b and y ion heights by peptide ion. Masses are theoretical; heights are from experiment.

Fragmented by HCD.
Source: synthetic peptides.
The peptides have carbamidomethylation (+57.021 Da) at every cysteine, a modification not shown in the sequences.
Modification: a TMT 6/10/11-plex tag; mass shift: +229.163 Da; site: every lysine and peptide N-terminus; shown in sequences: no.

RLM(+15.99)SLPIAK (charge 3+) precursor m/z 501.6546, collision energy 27
423.76|1000 b(5)++
657.45|1000 y(4)
329.23|833 y(4)++
447.31|833 y(2)
528.83|333 b(7)++
367.22|167 b(4)++
376.28|167 y(1)
472.28|167 b(6)++
560.40|167 y(3)
846.51|167 b(5)

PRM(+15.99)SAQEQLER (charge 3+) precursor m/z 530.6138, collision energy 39
175.12|1000 y(1)
545.30|350 y(4)
587.30|280 b(8)++
674.35|280 y(5)
304.16|240 y(2)
417.25|200 y(3)
242.17|180 b(2)++
873.44|160 y(7)
523.27|150 b(7)++
960.47|130 y(8)
708.36|120 b(10)++
802.41|120 y(6)
458.75|110 b(6)++
643.84|100 b(9)++
359.20|40 b(4)++
315.68|30 b(3)++
394.72|30 b(5)++

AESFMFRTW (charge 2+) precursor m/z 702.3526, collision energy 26
609.31|1000 y(4)
549.78|480 b(7)++
795.39|240 b(5)
974.46|190 y(7)
600.31|180 b(8)++
430.25|160 b(2)
1103.50|130 y(8)
942.46|120 b(6)
664.35|110 b(4)
205.10|100 y(1)
306.14|100 y(2)
301.21|80 b(1)
517.28|50 b(3)
740.35|50 y(5)
887.42|40 y(6)

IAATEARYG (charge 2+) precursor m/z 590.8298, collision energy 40
466.24|1000 y(4)
715.42|620 b(5)
838.41|550 y(8)
343.25|520 b(1)
485.33|480 b(3)
414.29|400 b(2)
586.38|390 b(4)
239.10|350 y(2)
471.78|290 b(7)++
786.46|200 b(6)
767.37|160 y(7)
395.20|100 y(3)
696.33|80 y(6)
595.28|60 y(5)

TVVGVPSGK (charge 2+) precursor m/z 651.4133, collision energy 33
617.38|1000 y(4)
685.44|510 b(5)
586.38|320 b(4)
773.47|290 y(6)
430.29|240 b(2)
529.35|220 b(3)
872.54|210 y(7)
331.22|200 b(1)
971.61|100 y(8)
716.45|70 y(5)
376.28|60 y(1)
433.30|50 y(2)
520.33|20 y(3)